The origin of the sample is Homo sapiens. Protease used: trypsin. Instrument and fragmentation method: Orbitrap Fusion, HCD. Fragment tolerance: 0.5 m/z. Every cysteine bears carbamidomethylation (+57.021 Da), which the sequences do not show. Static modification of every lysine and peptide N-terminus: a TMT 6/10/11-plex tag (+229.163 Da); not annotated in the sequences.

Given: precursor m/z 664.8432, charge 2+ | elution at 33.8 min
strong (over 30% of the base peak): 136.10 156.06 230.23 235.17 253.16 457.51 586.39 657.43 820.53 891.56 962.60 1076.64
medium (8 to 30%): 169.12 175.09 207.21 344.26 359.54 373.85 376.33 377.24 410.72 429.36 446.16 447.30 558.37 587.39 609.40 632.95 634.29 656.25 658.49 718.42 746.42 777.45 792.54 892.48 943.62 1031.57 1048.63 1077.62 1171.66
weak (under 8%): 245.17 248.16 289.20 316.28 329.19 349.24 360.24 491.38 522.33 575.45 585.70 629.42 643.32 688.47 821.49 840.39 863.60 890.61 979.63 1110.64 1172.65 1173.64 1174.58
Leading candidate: NLEAYAANPH 99%
Mods: only the fixed ones; Formula: C56[13C]4H90N15[15N]O18; Theoretical neutral mass: 1327.6724 Da; Explained intensity: 71%; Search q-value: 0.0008; From protein: Suppressor of SWI4 1 homolog (PPAN, Q9NQ55); Species: Homo sapiens; Precursor neutral mass: 1327.672 Da
Peak labels: {"immonium Y": 136.10, "y1+": 156.06, "y2-H2O+": 235.17, "y2+": 253.16, "a1+": 316.28, "b1+": 344.26, "y3-H2O+": 349.24, "a2+": 429.36, "b2+": 457.51, "y5-H2O+": 491.38, "a3+": 558.37, "b3+": 586.39, "b3+ M+1": 587.39, "a4+": 629.42, "b4+": 657.43, "b4+ M+1": 658.49, "a5+": 792.54, "b5+": 820.53, "b5+ M+1": 821.49, "a6+": 863.60, "b6+": 891.56, "b6+ M+1": 892.48, "b7+": 962.60, "a8+": 1048.63, "b8+": 1076.64, "b8+ M+1": 1077.62, "b9+": 1173.64, "b9+ M+1": 1174.58}